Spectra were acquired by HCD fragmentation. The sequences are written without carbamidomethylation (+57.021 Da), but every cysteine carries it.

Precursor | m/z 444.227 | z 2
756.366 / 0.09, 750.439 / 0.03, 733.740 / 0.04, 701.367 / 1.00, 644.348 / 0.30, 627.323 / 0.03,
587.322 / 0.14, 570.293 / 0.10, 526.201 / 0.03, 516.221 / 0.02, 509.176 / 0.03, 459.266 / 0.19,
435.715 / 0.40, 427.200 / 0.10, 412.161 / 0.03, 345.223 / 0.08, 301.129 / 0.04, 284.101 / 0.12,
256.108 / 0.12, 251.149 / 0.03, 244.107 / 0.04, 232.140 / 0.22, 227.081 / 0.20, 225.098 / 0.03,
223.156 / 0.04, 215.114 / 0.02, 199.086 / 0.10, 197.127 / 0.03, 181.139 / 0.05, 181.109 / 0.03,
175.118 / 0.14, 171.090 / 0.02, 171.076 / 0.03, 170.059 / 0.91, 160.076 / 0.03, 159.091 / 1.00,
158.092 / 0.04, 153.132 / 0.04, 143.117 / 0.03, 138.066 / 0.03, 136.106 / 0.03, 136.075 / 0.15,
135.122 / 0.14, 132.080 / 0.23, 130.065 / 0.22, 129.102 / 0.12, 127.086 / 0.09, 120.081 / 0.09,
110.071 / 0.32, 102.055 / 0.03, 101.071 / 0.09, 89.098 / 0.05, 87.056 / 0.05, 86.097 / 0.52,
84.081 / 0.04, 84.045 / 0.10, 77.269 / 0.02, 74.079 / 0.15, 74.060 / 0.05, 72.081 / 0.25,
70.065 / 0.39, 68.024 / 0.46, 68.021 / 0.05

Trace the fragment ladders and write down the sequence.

Charge 2+ and m/z 444.227 put the neutral mass of the precursor at 886.439 Da.

Here is the y series, read from the C-terminus and starting from water plus a proton (19.018):
y1 175.118: +156.100 = R
y2 232.140: +57.022 = G
y3 345.223: +113.083 = L/I
y4 459.266: +114.043 = N
y5 587.322: +128.056 = Q
y6 644.348: +57.026 = G
y7 701.367: +57.019 = G
From the last y ion to the whole peptide (MH+): 186.08 = W

b series, N-terminal residue first, counted from a proton (1.007):
b2 244.107: +243.100 = a gap that may be D + Q, or E + N, or G + W (this step gives no order)
b3 301.129: +57.022 = G

The peptide WGGQNIGR is the match, with a theoretical mass of 886.441 Da. These steps cannot tell L from I.

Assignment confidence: 99%
Identified fragments:
* 84.045 = immonium Q-NH3
* 86.097 = immonium L/I
* 87.056 = immonium N
* 101.071 = immonium Q
* 158.092 = y1-NH3
* 159.091 = immonium W
* 175.118 = y1
* 215.114 = y2-NH3
* 232.140 = y2
* 244.107 = b2
* 301.129 = b3
* 345.223 = y3
* 412.161 = b4-NH3
* 435.715 = parent-NH3 2+
* 459.266 = y4
* 526.201 = b5-NH3
* 570.293 = y5-NH3
* 587.322 = y5
* 627.323 = y6-NH3
* 644.348 = y6
* 701.367 = y7